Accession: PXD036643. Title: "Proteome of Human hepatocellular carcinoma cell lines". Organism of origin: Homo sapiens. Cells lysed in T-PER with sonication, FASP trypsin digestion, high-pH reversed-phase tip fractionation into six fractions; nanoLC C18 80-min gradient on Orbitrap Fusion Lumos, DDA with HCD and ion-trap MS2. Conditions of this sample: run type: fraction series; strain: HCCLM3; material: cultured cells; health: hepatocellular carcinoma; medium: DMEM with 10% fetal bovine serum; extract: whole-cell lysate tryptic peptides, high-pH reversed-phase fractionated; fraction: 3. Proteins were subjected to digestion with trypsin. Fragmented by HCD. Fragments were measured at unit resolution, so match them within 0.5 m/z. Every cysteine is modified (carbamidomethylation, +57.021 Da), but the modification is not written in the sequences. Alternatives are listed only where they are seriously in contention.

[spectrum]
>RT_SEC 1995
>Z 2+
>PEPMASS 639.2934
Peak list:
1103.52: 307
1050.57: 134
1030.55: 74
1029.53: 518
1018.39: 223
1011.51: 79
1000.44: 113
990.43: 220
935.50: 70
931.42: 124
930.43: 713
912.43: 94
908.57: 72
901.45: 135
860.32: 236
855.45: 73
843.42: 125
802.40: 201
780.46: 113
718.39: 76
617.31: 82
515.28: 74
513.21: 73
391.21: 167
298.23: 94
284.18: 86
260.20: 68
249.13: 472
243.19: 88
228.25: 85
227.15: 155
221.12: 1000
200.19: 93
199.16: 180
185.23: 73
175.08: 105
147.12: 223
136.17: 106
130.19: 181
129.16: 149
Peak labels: 147.12 y1; 260.20 y2; 843.42 y8; 930.43 y9; 1029.53 y10; 515.28 y10 2+; 249.13 b2; 860.32 b8; 931.42 b9; 1018.39 b10; 129.16 y1-H2O; 130.19 y1-NH3; 243.19 y2-NH3; 912.43 y9-H2O; 1011.51 y10-H2O; 1000.44 b10-H2O; 221.12 a2; 990.43 a10; 1103.52 a11; 1030.55 y10 13C
Peptide candidates:
- TFVSGACDASIK and a sodium ion in place of a proton (+21.982 Da), position not fixed by the fragments [strong, 90%]
Protein: Guanine nucleotide-binding protein G(I)/G(S)/G(T) subunit beta-2 (GNB2, P62879)